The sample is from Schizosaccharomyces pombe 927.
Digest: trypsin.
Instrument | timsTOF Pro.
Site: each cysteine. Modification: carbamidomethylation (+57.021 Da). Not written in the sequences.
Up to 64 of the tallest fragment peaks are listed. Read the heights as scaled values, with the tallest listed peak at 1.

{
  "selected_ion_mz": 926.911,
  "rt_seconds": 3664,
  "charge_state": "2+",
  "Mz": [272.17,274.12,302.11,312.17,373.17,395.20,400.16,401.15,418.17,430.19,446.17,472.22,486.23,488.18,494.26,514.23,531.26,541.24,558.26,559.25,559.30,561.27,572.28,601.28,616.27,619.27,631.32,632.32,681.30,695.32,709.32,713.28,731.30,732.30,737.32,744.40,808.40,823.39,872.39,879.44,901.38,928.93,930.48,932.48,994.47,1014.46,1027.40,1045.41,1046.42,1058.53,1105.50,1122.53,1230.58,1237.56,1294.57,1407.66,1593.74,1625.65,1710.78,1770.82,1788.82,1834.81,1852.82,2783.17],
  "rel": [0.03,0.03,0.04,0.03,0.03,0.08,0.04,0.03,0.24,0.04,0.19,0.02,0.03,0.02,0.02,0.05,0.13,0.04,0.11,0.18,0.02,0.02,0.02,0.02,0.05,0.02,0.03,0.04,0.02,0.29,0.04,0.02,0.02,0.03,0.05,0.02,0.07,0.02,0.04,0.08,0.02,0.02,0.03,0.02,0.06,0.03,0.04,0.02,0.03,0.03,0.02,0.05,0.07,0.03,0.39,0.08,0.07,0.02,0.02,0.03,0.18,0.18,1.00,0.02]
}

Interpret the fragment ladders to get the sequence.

Precursor m/z 926.911 at 2+ works out to 1851.807 Da neutral mass.

y-ion series, C-terminus onward, starting at 19.018 (water plus a proton):
y 395.20: +376.18 = a stretch that the mass alone does not identify
y 558.26: +163.06 = Y
y 695.32: +137.06 = H
y 808.40: +113.08 = L/I
y 879.44: +71.04 = A
y 994.47: +115.03 = D
y 1122.53: +128.06 = Q
y 1294.57: +172.04 = tentatively D + G, order unknown
y 1407.66: +113.09 = L/I
y 1593.74: +186.08 = W
From the final y ion to the full peptide (MH+): 259.07 = a stretch that the mass alone does not identify

With a proton (1.007) as the starting point, the b ladder from the N-terminus reads:
b 446.17: +445.16 = a stretch that the mass alone does not identify
b 559.25: +113.08 = L/I
b 616.27: +57.02 = G
b 731.30: +115.03 = D

Reading, N- to C-terminus: {259.07}WLGDQDALHY{376.18} (unresolved stretches are given as masses). I and L are not distinguished.

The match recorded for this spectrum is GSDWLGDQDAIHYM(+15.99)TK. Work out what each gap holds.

GSD weighs 259.080, for the gap of 259.07.
M(+15.99)TK weighs 376.178, for the gap of 376.18.
Total: 1851.810 Da calculated, 1851.807 Da from the precursor.

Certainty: 0.99
Matched peaks:
int(DW-CO) 274.12
int(DW) 302.11
y3 395.20
a4 418.17
b4 446.17
int(DWLG) 472.22
y4-CH4SO 494.26
a5 531.26
b5-H2O 541.24
y4 558.26
b5 559.25
b6 616.27
y5-CH4SO 631.32
y5 695.32
b7-H2O 713.28
b7 731.30
y6-CH4SO 744.40
y6 808.40
y7 879.44
y8 994.47
y9-CH4SO 1058.53
y9-NH3 1105.50
y9 1122.53
y11 1294.57
y12 1407.66
y13 1593.74
precursor 1852.82